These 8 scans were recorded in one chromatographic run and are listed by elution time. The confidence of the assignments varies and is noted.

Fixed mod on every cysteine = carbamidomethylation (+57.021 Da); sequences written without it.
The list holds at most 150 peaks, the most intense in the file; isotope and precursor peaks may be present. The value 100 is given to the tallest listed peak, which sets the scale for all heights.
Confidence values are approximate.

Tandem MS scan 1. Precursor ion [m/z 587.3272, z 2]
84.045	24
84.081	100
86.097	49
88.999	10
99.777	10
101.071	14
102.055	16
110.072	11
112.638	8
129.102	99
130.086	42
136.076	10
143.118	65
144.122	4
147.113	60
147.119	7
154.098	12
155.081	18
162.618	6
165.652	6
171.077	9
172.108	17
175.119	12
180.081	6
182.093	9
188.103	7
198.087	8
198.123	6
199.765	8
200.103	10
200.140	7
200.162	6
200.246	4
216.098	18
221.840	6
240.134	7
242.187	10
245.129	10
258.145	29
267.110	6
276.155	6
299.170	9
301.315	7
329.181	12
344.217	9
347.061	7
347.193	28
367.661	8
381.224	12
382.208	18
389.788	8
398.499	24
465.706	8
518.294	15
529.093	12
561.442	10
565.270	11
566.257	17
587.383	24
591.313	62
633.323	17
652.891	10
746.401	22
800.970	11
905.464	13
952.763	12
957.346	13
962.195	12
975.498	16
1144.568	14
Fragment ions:
m/z 147.113: y1
m/z 518.294: y4
m/z 633.323: y5
m/z 746.401: y6
m/z 216.098: b2
m/z 329.181: b3
m/z 129.102: y1-18
m/z 130.086: y1-17
m/z 198.087: b2-18
m/z 188.103: a2
m/z 84.045: Imm-E-18
m/z 84.081: Imm-K-17
m/z 86.097: Imm-L/I
m/z 102.055: Imm-E
Best hit: NTLVIDKENK
Certainty: probable
Lower-ranked matches: none

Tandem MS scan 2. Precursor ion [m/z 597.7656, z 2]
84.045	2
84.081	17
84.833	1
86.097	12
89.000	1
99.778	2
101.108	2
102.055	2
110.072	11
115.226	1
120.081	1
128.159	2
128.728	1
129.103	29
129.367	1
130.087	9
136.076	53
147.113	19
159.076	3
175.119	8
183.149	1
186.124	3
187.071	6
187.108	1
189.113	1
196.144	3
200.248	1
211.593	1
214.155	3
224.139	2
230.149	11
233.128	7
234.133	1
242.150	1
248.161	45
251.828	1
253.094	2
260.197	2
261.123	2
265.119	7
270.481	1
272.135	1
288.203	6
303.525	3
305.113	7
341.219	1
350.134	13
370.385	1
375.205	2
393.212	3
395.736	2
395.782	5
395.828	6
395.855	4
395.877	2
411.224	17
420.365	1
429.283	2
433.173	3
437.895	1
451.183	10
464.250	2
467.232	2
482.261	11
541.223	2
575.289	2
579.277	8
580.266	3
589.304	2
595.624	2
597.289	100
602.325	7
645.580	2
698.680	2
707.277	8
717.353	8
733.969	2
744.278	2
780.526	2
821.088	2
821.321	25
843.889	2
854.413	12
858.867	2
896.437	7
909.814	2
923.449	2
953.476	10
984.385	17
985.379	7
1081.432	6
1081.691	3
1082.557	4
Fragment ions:
m/z 175.119: y1
m/z 707.277: y5
m/z 821.321: y6
m/z 984.385: y7
m/z 1081.432: y8
m/z 541.223: y8^2
m/z 265.119: y4-18^2
m/z 183.149: a2
m/z 84.045: Imm-E-18
m/z 86.097: Imm-L/I
m/z 102.055: Imm-E
m/z 136.076: Imm-Y
Best hit: LPYNCENER
Certainty: likely
Lower-ranked matches: none

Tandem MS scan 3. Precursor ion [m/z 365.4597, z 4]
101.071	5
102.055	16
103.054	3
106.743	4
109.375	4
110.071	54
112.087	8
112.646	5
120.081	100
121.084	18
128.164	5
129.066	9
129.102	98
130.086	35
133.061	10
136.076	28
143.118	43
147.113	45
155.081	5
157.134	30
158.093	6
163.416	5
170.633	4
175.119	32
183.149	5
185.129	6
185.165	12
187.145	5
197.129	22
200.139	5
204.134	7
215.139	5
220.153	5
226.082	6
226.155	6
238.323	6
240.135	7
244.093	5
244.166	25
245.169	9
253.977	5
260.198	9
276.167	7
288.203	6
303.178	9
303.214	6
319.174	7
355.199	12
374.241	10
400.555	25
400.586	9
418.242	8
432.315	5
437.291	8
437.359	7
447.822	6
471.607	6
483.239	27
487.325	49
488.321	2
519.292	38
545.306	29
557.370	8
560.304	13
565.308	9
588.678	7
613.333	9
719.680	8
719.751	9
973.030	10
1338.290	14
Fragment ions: no ion series assigned
Best hit: no confident match

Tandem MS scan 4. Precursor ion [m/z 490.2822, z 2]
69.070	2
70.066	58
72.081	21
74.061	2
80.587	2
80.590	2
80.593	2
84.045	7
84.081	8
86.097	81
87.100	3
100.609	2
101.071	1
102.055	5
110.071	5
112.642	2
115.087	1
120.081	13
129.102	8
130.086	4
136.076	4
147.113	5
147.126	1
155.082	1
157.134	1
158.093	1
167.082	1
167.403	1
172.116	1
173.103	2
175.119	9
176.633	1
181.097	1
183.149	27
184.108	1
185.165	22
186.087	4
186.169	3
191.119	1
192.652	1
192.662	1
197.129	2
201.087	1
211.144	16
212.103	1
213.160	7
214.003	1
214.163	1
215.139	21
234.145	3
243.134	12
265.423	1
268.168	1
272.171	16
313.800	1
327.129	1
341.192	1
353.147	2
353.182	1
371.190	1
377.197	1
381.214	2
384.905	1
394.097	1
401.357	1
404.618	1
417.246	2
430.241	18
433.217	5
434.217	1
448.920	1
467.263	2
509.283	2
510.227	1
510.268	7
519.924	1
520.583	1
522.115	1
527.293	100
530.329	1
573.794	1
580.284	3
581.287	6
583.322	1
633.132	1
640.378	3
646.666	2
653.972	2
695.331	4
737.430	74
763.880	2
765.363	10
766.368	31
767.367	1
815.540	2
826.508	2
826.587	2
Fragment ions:
m/z 175.119: y1
m/z 430.241: y4
m/z 527.293: y5
m/z 640.378: y6
m/z 737.430: y7
m/z 243.134: b2
m/z 158.093: y1-17
m/z 509.283: y5-18
m/z 510.268: y5-17
m/z 215.139: a2
m/z 183.149: internal PL-28
m/z 211.144: internal PL
m/z 353.182: internal PPAS
m/z 70.066: Imm-P
m/z 84.045: Imm-E-18
m/z 86.097: Imm-L/I
m/z 102.055: Imm-E
m/z 87.100: Imm-L/I isotope
Best hit: IEPLPPASR
Certainty: probable
Lower-ranked matches: none

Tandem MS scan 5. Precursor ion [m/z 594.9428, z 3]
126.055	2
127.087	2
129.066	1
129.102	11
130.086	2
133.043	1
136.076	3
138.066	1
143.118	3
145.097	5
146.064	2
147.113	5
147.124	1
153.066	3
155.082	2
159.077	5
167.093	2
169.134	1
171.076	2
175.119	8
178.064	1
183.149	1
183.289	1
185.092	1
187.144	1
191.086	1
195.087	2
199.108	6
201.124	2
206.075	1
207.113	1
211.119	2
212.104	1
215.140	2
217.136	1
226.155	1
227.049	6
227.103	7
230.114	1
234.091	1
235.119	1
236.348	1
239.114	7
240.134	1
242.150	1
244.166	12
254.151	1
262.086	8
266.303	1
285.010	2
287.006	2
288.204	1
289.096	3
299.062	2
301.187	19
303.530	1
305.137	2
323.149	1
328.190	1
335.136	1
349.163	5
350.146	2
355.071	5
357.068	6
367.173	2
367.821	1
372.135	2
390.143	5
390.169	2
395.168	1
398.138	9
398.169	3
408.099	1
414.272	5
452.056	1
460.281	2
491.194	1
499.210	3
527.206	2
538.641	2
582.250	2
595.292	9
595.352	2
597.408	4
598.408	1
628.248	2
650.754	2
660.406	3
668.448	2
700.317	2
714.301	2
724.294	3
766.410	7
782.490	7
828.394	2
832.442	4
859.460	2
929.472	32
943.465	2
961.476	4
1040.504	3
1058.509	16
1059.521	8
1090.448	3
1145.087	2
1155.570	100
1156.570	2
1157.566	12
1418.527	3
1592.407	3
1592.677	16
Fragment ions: no ion series assigned
Best hit: unknown

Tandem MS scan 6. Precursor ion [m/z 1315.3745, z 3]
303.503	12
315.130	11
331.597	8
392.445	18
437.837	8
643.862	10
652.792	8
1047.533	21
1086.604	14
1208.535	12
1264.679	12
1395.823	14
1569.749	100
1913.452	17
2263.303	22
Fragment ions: no ion series assigned
Best hit: no confident match

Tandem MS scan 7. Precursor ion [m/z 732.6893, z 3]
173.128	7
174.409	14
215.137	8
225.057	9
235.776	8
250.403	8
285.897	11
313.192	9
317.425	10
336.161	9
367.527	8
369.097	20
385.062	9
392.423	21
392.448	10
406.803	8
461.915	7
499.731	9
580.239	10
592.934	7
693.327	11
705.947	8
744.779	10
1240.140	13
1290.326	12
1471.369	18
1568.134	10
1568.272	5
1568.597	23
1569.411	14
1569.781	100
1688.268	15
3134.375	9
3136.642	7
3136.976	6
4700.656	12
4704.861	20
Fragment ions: no ion series assigned
Best hit: unknown

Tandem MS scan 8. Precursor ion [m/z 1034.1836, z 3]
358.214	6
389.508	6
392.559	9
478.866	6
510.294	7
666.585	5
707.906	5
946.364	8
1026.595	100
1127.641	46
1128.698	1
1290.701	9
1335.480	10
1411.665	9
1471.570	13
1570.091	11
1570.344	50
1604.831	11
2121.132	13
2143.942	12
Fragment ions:
m/z 1026.595: y9
m/z 1127.641: y10
m/z 1290.701: y11
m/z 1604.831: y14
m/z 358.214: internal PFI
m/z 510.294: internal PVLAE
Best hit: SGFEYMDPFIPVLAENYTPTEINALLR
Certainty: possible
Lower-ranked matches: none

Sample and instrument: This sample is of Schistosoma mansoni origin. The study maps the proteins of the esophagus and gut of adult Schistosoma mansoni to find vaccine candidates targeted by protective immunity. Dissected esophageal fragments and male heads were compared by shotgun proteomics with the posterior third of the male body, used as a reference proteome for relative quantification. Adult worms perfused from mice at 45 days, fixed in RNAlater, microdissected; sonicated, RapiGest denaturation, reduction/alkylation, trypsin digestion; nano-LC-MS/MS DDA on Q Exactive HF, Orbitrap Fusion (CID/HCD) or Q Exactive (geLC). Conditions of this sample: material: esophageal fragment; time: adult, 45 days after mouse infection. Cleaved with trypsin.